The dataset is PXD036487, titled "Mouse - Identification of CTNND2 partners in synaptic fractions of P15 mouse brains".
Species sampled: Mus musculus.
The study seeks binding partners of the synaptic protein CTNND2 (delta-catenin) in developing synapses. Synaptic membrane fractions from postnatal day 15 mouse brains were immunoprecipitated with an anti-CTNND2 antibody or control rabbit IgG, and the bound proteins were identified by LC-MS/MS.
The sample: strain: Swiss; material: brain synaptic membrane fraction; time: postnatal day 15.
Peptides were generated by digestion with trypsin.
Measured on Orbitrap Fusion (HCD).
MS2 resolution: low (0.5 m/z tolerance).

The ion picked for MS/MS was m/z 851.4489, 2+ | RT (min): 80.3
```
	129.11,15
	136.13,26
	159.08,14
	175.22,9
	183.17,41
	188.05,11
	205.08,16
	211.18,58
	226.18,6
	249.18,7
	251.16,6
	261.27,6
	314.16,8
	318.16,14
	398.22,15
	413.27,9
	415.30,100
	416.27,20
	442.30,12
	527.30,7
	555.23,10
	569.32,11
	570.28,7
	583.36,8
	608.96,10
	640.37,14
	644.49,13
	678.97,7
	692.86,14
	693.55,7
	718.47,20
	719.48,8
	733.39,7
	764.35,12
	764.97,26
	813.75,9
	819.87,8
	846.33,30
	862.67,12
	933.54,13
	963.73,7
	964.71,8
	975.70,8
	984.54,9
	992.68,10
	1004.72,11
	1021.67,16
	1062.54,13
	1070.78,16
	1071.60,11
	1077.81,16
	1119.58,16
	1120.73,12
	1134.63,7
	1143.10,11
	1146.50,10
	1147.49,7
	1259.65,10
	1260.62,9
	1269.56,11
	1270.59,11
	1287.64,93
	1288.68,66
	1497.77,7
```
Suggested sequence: KLAELYGASEGPAPLW 99%
PTMs: none; Precursor error: +3.4 ppm; Intensity explained: 60%; Protein: Cadherin-20 (Cdh20, Q9Z0M3); Residues: 786-801; Species: Mus musculus; Precursor neutral mass: 1700.883 Da
Interpreted peaks:
mz,ion
136.13,immonium Y
159.08,immonium W
188.05,y1-NH3
205.08,y1
318.16,y2
398.22,y3-NH3
415.30,y3
416.27,y3 isotope
442.30,b4
527.30,a5
555.23,b5
583.36,y5
608.96,b12++
640.37,y6
644.49,b13++
692.86,b14++
718.47,b6
719.48,b6 isotope
846.33,b8
933.54,b9
984.54,y10
1062.54,b10
1119.58,b11
1120.73,b11 isotope
1259.65,a13
1260.62,y12
1269.56,b13-H2O
1287.64,b13
1288.68,b13 isotope
1497.77,b15